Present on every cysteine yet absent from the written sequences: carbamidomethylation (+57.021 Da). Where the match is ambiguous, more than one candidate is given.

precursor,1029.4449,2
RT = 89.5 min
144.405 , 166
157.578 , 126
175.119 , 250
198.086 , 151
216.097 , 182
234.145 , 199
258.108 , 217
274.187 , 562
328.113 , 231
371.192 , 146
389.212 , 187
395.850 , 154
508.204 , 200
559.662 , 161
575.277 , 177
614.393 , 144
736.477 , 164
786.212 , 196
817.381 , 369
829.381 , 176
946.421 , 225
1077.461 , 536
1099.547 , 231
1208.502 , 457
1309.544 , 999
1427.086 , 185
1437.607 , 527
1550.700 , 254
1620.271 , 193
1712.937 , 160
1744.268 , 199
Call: YSQELQTMMEQNADDVR - almost certain
Modified residues: none
Elemental formula: C83H132N24O33S2
Error: -3.8 ppm
Matched intensity: 67%
Backbone bonds with an ion: 11 of 16
From protein: Apolipoprotein Ea (A0A671Z2J6)
Organism: Sparus aurata
What each peak is: 175.12 = y1 | 274.19 = y2 | 389.21 = y3 | 575.28 = y5 | 817.38 = y7 | 946.42 = y8 | 1077.46 = y9 | 1208.50 = y10 | 1309.54 = y11 | 1437.61 = y12 | 1550.70 = y13 | 508.20 = b4 | 198.09 = internal SQ-H2O | 216.10 = internal SQ | 258.11 = internal QE | 371.19 = internal QEL

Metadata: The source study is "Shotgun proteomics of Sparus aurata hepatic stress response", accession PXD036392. Biological source: Sparus aurata. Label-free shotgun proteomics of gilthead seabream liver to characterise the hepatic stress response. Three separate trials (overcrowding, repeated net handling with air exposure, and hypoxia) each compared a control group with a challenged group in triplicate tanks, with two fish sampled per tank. Peptides were generated by digestion with trypsin. Which instrument? Q Exactive.